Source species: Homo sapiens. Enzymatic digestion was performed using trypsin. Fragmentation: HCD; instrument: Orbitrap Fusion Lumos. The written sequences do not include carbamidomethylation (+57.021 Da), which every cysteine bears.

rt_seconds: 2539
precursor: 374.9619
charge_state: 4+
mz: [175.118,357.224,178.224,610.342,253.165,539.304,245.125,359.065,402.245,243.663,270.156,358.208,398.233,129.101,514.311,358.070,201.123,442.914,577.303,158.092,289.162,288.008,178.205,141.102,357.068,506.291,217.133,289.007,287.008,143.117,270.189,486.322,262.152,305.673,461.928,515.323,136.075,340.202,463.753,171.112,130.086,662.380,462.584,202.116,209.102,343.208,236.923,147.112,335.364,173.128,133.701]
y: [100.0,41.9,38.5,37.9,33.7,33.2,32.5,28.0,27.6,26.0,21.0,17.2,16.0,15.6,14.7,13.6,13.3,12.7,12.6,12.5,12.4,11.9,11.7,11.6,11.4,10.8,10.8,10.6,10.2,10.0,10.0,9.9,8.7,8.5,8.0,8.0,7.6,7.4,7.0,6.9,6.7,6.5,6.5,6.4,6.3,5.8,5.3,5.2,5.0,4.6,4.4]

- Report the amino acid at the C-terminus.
  It is arginine (R).

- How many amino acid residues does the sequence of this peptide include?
  Its length is 11 residues.

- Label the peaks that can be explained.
  158.09 = y1-NH3+ | 175.12 = y1+ | 253.17 = b2-NH3+ | 270.16 = y4++ | 270.19 = b2+ | 289.16 = y2+ | 305.67 = y5++ | 402.25 = y3+ | 486.32 = a4+ | 514.31 = b4+ | 539.30 = y4+ | 610.34 = y5+

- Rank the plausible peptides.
  IRPFMK(gg)AHLNR
How sure: 99%

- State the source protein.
  Ubiquitin-like domain-containing CTD phosphatase 1 (UBLCP1, Q8WVY7), residues 268 to 278.

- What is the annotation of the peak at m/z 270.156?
  mz=270.156; ion=y4++; description=the last 4 residues (HLNR), charge 2+

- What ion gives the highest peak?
  The annotation at m/z 175.118 is y1+, which stands for the last residue (R), charge 1+.

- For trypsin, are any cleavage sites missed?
  No, none.